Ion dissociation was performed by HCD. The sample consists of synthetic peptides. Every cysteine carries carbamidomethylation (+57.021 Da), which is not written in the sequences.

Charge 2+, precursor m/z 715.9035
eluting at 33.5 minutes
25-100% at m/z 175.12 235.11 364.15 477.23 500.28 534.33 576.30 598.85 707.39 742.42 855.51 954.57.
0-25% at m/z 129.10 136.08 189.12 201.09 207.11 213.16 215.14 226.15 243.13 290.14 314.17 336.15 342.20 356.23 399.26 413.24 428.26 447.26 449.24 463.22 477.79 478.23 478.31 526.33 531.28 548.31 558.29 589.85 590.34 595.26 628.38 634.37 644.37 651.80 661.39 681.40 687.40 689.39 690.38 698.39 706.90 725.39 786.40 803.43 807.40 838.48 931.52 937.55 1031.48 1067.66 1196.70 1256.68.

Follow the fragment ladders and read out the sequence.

Precursor m/z 715.9035 at 2+ works out to 1429.792 Da neutral mass.

Series: y; read from: C-terminus; start: water plus a proton (19.018):
y1 175.12: +156.10 = R
y2 290.14: +115.02 = D
y4 500.28: +210.14 = possibly L/I + P (order not shown)
y5 628.38: +128.10 = K
y6 742.42: +114.04 = N
y7 855.51: +113.09 = L/I
y8 954.57: +99.06 = V
y9 1067.66: +113.09 = L/I
y10 1196.70: +129.04 = E
Intact peptide (MH+) less the final y ion: 234.10 = possibly A + Y, or F + S, or H + P (order not shown)

b series, read from the N-terminus, starting from a proton (1.007):
b2 235.11: +234.10 = possibly A + Y, or F + S, or H + P (order not shown)
b3 364.15: +129.04 = E
b4 477.23: +113.08 = L/I
b5 576.30: +99.07 = V
b6 689.39: +113.09 = L/I
b7 803.43: +114.04 = N
b8 931.52: +128.09 = K
b(n) 1256.68: +325.16 = residues not identified by this step
Whole peptide (MH+, less water) minus the last b ion: 156.11 = R

So far the sequence reads [gap 234.10]ELVLNK[gap 210.14]DR, with masses in place of the unread parts. L is written for L/I.

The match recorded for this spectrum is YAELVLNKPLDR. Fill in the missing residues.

234.10 = YA (calculated 234.100)
210.14 = PL (calculated 210.137)
Its calculated mass is 1429.793 Da, and the precursor gives 1429.792.

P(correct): 99%
What each peak is: imm(Y) at 136.08, y1 at 175.12, internal-AE at 201.09, a2 at 207.11, internal-LV at 213.16, internal-EL-CO at 215.14, internal-KP at 226.15, b2 at 235.11, internal-EL at 243.13, y2 at 290.14, internal-AEL at 314.17, a3 at 336.15, internal-ELV at 342.20, internal-LNK at 356.23, b3 at 364.15, internal-AELV at 413.24, y7++ at 428.26, a4 at 449.24, b4 at 477.23, y8++ at 477.79, y4 at 500.28, y9++ at 534.33, a5 at 548.31, b5-H2O at 558.29, b5 at 576.30, y10-H2O++ at 589.85, y10-NH3++ at 590.34, y10++ at 598.85, y5 at 628.38, y11++ at 634.37, a6 at 661.39, b6 at 689.39, p-H2O++ at 706.90, p-NH3++ at 707.39, y6-NH3 at 725.39, y6 at 742.42, b7-NH3 at 786.40, b7 at 803.43, y7-NH3 at 838.48, y7 at 855.51, b8 at 931.52, y8-NH3 at 937.55, y8 at 954.57, y9 at 1067.66, y10 at 1196.70, b11 at 1256.68